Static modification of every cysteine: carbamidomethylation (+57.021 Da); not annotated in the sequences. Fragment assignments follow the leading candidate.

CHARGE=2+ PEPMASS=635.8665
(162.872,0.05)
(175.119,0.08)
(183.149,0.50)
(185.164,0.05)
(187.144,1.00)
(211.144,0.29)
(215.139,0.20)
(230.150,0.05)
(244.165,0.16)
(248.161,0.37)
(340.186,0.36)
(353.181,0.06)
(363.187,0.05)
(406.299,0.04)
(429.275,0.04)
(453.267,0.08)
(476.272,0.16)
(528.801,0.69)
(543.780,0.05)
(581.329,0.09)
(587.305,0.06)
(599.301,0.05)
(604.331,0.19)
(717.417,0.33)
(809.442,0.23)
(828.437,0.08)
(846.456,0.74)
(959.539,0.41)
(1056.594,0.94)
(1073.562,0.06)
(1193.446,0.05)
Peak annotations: int(LP-CO) = 183.149; a2 = 187.144; int(LP) = 211.144; b2 = 215.139; y2-H2O = 230.150; y2 = 248.161; int(PLE) = 340.186; y3 = 363.187; y4 = 476.272; y9(2+) = 528.801; int(PLEIQ) = 581.329; y5-NH3 = 587.305; y5 = 604.331; y6 = 717.417; y7 = 846.456; y8 = 959.539; y9 = 1056.594
Plausible peptides:
- TLPLEIQLDTK | confident
Modifications: none
Molecular formula: C57H99N13O19
Calculated mass: 1269.7180 Da
Precursor error: +0.3 ppm
Bond coverage: 8 of 10
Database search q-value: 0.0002

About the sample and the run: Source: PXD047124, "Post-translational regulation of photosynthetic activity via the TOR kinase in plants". The sample derives from Nicotiana benthamiana. Experimental condition: material: leaf; treatment: biotin labelling; extract: streptavidin enrichment of biotinylated proteins. Proteolytic enzyme: trypsin. How were the spectra acquired? On Q Exactive, using HCD.